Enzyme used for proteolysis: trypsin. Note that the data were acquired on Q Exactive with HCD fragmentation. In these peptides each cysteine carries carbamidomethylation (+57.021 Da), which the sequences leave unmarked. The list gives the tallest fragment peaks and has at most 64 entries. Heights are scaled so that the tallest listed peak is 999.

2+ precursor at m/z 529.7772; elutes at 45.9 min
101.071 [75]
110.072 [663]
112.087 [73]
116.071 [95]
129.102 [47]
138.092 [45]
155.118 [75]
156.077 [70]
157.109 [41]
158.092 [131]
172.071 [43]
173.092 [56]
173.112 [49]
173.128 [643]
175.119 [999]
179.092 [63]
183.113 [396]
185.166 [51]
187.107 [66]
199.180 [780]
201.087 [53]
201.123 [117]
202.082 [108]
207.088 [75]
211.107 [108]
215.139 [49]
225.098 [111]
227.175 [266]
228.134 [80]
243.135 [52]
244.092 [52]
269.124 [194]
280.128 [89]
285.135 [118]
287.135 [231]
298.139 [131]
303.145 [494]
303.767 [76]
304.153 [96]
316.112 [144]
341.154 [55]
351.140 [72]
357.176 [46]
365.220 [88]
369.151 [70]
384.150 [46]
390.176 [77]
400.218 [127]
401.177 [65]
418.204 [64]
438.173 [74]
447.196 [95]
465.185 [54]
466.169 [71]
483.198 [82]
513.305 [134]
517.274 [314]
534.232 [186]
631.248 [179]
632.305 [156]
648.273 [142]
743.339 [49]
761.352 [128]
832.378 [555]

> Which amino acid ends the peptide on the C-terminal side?
R, arginine.

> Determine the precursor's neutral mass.
Multiplying (m/z − 1.00728) by 2 gives a neutral mass of 1057.540 Da.

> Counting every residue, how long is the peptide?
9 residues long.

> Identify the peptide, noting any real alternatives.
LIAEDVQDR, very high

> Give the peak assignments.
101.07 → imm Q
112.09 → imm R-NH3
157.11 → y1-H2O
158.09 → y1-NH3
175.12 → y1
199.18 → a2
227.18 → b2
316.11 → int(AED)
401.18 → y3-NH3
418.20 → y3
517.27 → y4
632.31 → y5
832.38 → y7